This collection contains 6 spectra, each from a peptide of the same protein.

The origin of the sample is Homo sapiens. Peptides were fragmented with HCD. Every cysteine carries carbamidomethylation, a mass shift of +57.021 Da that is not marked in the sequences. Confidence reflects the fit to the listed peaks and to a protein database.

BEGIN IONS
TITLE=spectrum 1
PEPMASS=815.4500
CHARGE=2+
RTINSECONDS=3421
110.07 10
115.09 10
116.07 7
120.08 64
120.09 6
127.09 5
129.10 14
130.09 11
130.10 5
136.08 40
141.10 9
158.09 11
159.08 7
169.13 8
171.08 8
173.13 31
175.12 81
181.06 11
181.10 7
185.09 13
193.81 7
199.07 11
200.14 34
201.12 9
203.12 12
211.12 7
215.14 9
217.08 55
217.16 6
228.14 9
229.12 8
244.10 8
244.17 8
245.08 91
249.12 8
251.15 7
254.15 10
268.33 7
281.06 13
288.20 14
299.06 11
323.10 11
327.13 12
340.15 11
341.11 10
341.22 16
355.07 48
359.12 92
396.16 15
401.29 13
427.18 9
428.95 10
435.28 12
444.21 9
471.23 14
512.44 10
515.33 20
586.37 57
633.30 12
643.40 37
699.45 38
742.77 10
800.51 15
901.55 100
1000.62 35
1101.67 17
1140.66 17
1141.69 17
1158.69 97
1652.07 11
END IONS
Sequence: DENIGTVTTLANILR
Confidence in the match: confident, 99%
Other candidates: n/a
Peaks accounted for: y1 at 175.12, y2 at 288.20, y3 at 401.29, y4 at 515.33, y5 at 586.37, y6 at 699.45, y7 at 800.51, y8 at 901.55, y9 at 1000.62, y10 at 1101.67, y11 at 1158.69, b2 at 245.08, b3 at 359.12, y1-NH3 at 158.09, b3-H2O at 341.11, a2 at 217.08, internal-GT at 159.08, internal-TV-CO at 173.13, internal-NI-CO at 200.14, internal-TV at 201.12, internal-TL at 215.14, internal-NI at 228.14, internal-EN at 244.10, internal-NIL at 341.22

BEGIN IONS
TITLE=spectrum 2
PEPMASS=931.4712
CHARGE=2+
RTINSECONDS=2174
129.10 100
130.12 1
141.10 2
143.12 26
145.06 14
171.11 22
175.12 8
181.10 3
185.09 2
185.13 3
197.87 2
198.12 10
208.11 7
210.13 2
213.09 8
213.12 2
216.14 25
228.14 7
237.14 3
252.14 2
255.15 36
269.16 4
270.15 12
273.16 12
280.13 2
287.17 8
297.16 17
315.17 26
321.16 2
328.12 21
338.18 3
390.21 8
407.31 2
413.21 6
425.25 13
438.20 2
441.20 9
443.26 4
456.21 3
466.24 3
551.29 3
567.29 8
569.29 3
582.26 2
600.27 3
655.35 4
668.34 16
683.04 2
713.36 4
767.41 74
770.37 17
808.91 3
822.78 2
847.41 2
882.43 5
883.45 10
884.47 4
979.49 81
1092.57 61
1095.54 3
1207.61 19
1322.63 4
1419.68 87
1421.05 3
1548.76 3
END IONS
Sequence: GIGSKPDDLPDVTTQYR
Confidence in the match: confident, 99%
Other candidates: n/a
Peaks accounted for: y1 at 175.12, y2 at 338.18, y3 at 466.24, y4 at 567.29, y5 at 668.34, y6 at 767.41, y7 at 882.43, y8 at 979.49, y9 at 1092.57, y10 at 1207.61, y11 at 1322.63, y12 at 1419.68, b2 at 171.11, b3 at 228.14, b4 at 315.17, b5 at 443.26, b7 at 655.35, b8 at 770.37, b9 at 883.45, b11 at 1095.54, y14-H2O++ at 808.91, b3-H2O at 210.13, b4-H2O at 297.16, b5-H2O at 425.25, a2 at 143.12, a4 at 287.17, internal-GS at 145.06, internal-PD-CO at 185.09, internal-SK-H2O at 198.12, internal-PD at 213.09, internal-SK at 216.14, internal-GSK-H2O at 255.15, internal-GSK at 273.16, internal-PDD at 328.12, internal-PDVT at 413.21, internal-PDDL at 441.20, internal-KPDD at 456.21

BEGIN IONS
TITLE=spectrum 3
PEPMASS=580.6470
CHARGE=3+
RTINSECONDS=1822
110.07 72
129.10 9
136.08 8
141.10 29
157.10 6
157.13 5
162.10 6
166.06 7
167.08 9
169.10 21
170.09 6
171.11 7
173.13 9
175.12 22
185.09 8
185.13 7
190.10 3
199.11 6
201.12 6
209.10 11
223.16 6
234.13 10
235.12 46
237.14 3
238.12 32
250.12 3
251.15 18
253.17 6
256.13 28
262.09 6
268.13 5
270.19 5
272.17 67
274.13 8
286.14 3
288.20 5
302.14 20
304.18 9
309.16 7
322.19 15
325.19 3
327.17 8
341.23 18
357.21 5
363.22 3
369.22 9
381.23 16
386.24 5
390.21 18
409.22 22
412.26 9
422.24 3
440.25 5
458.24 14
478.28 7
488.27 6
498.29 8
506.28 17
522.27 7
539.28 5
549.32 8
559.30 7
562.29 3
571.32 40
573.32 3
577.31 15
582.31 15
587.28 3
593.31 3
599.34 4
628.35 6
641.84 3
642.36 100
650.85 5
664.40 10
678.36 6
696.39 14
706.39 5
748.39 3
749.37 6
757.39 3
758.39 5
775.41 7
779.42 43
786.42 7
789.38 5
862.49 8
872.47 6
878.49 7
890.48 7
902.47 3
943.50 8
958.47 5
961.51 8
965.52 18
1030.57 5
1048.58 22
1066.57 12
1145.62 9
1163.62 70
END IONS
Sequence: APSALHPTSVHALRPAD
Confidence in the match: confident, 99%
Other candidates: n/a
Peaks accounted for: y3 at 302.14, y4 at 458.24, y5 at 571.32, y6 at 642.36, y7 at 779.42, y7++ at 390.21, y8 at 878.49, y9 at 965.52, y10 at 1066.57, y11 at 1163.62, y11++ at 582.31, y12++ at 650.85, y15++ at 786.42, b2 at 169.10, b3 at 256.13, b4 at 327.17, b5 at 440.25, b6 at 577.31, b8 at 775.41, b10 at 961.51, y11-H2O at 1145.62, y11-H2O++ at 573.32, b3-H2O at 238.12, b4-H2O at 309.16, b5-H2O at 422.24, b6-H2O at 559.30, b10-H2O at 943.50, a2 at 141.10, a5 at 412.26, a6 at 549.32, internal-PS-CO at 157.10, internal-AL-CO at 157.13, internal-PS-H2O at 167.08, internal-PT-CO at 171.11, internal-PS at 185.09, internal-AL at 185.13, internal-PT at 199.11, internal-HA at 209.10, internal-LH-CO at 223.16, internal-HP at 235.12, internal-VH at 237.14, internal-LH at 251.15, internal-PTS-H2O at 268.13, internal-LR at 270.19, internal-PTS at 286.14, internal-ALH at 322.19, internal-PSAL at 369.22, internal-SALH at 409.22, internal-PSALH at 506.28, internal-PTSVH at 522.27, internal-PTSVHA at 593.31, imm(H) at 110.07

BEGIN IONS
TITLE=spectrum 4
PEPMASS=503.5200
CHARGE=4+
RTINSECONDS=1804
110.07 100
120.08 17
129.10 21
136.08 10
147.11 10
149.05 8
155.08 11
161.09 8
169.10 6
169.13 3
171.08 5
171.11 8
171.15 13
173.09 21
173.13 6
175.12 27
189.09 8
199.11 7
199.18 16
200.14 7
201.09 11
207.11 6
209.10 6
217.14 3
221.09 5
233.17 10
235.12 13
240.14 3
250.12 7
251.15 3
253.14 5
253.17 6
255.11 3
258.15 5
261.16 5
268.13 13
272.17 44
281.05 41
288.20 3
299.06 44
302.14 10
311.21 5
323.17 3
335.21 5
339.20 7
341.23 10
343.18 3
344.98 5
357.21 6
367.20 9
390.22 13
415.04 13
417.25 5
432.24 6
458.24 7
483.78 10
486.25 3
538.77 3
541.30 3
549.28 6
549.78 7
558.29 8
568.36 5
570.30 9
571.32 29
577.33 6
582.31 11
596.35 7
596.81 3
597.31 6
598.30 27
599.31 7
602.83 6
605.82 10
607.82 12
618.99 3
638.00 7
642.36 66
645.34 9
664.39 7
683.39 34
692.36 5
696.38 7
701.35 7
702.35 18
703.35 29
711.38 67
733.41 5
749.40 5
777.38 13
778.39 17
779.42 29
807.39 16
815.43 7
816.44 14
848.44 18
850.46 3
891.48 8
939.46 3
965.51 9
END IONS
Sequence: DRAPSALHPTSVHALRPAD
Confidence in the match: confident, 99%
Other candidates: n/a
Peaks accounted for: y3 at 302.14, y4 at 458.24, y5 at 571.32, y6 at 642.36, y7 at 779.42, y7++ at 390.22, y9 at 965.51, y11++ at 582.31, b3 at 343.18, b6 at 598.30, b7 at 711.38, b8 at 848.44, b2-NH3 at 255.11, b11-H2O++ at 558.29, b12-H2O++ at 607.82, a6 at 570.30, a7 at 683.39, internal-ALR at 341.23, imm(H) at 110.07

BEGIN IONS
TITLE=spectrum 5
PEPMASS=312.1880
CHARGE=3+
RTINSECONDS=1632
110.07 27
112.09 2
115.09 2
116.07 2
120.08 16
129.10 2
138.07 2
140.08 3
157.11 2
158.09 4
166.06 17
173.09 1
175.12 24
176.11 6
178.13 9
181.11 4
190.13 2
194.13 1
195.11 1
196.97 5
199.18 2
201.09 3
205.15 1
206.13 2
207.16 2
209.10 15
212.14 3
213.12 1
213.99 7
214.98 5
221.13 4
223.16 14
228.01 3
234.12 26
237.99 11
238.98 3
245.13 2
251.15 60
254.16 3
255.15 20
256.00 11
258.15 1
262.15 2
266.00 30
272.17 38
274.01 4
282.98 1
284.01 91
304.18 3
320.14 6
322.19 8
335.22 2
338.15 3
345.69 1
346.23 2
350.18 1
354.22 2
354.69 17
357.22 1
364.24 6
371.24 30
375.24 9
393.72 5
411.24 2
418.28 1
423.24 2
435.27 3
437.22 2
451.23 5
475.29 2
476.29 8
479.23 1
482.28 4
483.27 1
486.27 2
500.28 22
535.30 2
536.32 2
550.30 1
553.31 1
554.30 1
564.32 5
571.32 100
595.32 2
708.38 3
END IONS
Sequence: ILHAEVPR
Confidence in the match: confident, 99%
Other candidates: n/a
Peaks accounted for: y1 at 175.12, y2 at 272.17, y3 at 371.24, y4 at 500.28, y5 at 571.32, y6 at 708.38, y6++ at 354.69, y7++ at 411.24, b3 at 364.24, b4 at 435.27, b5 at 564.32, y1-H2O at 157.11, y1-NH3 at 158.09, y2-H2O at 254.16, y2-NH3 at 255.15, y3-NH3 at 354.22, y4-H2O at 482.28, y5-H2O at 553.31, y6-H2O++ at 345.69, b3-H2O at 346.23, a2 at 199.18, a5 at 536.32, internal-AE-CO at 173.09, internal-HA-CO at 181.11, internal-AE at 201.09, internal-HA at 209.10, internal-LH-CO at 223.16, internal-LH at 251.15, internal-HAE-H2O at 320.14, internal-LHA at 322.19, internal-HAE at 338.15, internal-HAEV at 437.22, internal-LHAE at 451.23, imm(H) at 110.07, imm(R-NH3) at 112.09

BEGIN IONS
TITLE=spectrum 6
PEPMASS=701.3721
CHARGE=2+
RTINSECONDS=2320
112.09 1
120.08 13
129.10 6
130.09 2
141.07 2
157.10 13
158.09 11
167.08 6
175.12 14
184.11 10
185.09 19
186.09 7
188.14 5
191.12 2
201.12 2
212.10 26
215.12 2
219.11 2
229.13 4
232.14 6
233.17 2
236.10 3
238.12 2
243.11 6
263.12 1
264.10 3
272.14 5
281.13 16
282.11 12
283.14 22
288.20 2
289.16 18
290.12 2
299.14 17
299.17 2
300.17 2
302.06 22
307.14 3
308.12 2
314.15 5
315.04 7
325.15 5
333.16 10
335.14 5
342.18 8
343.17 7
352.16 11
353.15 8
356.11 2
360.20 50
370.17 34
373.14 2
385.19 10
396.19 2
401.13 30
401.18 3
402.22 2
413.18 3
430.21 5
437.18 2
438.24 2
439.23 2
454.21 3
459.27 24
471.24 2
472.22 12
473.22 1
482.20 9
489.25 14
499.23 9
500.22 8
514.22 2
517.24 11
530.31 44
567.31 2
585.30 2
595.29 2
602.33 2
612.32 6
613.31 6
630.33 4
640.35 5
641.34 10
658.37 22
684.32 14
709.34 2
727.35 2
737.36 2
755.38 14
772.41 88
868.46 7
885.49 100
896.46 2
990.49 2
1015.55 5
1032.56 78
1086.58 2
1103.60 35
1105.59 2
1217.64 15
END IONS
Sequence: SPNAFLNQAVAGGR
Confidence in the match: probable, 90%
Other candidates: n/a
Peaks accounted for: y1 at 175.12, y2 at 232.14, y3 at 289.16, y4 at 360.20, y5 at 459.27, y6 at 530.31, y7 at 658.37, y8 at 772.41, y9 at 885.49, y10 at 1032.56, y11 at 1103.60, y12 at 1217.64, b2 at 185.09, b3 at 299.14, b4 at 370.17, b5 at 517.24, b6 at 630.33, y1-NH3 at 158.09, y2-NH3 at 215.12, y3-NH3 at 272.14, y4-NH3 at 343.17, y7-NH3 at 641.34, y8-NH3 at 755.38, y9-NH3 at 868.46, b2-H2O at 167.08, b3-H2O at 281.13, b3-NH3 at 282.11, b4-H2O at 352.16, b4-NH3 at 353.15, b5-H2O at 499.23, b5-NH3 at 500.22, b6-H2O at 612.32, b7-NH3 at 727.35, a2 at 157.10, a4 at 342.18, a5 at 489.25, a6 at 602.33, internal-PN-CO at 184.11, internal-NA at 186.09, internal-AF-CO at 191.12, internal-PN at 212.10, internal-AF at 219.11, internal-NQ at 243.11, internal-PNA at 283.14, internal-NQA at 314.15, internal-NAF at 333.16, internal-PNAF at 430.21, imm(R-NH3) at 112.09, imm(F) at 120.08

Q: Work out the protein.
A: Phospholipase B1, membrane-associated (PLB1, Q6P1J6).

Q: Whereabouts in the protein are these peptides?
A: DENIGTVTTLANILR (431-445), SPNAFLNQAVAGGR (463-476), ILHAEVPR (540-547), DRAPSALHPTSVHALRPAD (719-737), APSALHPTSVHALRPAD (721-737), GIGSKPDDLPDVTTQYR (753-769).

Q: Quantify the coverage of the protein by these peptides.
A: Covered residues: 73/1458 (5%).